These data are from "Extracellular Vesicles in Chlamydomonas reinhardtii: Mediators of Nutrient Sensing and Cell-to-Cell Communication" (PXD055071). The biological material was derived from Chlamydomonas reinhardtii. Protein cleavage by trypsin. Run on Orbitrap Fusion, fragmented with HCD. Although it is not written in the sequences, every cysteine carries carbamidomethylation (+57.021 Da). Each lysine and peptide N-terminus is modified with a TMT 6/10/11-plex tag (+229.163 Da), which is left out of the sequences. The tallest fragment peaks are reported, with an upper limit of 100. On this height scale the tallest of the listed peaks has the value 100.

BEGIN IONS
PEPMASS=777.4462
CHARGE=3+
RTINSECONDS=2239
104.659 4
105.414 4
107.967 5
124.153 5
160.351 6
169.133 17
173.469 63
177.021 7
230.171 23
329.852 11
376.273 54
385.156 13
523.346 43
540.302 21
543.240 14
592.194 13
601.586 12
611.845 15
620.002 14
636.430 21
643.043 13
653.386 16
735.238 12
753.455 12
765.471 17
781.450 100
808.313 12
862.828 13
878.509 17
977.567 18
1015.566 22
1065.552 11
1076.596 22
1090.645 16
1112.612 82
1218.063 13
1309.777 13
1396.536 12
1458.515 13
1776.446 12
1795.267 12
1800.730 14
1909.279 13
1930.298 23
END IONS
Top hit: YFLQPVLQPSYELFK
Certainty: 0.99
Modifications: only the fixed ones | Molecular formula: C109[13C]8H174N20[15N]2O27 | Calculated mass: 2329.3128 Da | Precursor mass error: +1.7 ppm | Share of listed intensity explained: 54% | Bonds covered: 12 of 14 | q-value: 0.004 | Precursor neutral mass: 2329.317 Da
Labelled peaks: y1 = 376.273, y2 = 523.346, y3 = 636.430, y4 = 765.471, y6 = 1015.566, y7 = 1112.612, b2 = 540.302, b3 = 653.386, b4 = 781.450, b5 = 878.509, b6 = 977.567, b7 = 1090.645, y8-H2O^2 = 611.845, a4 = 753.455, whole tag = 230.171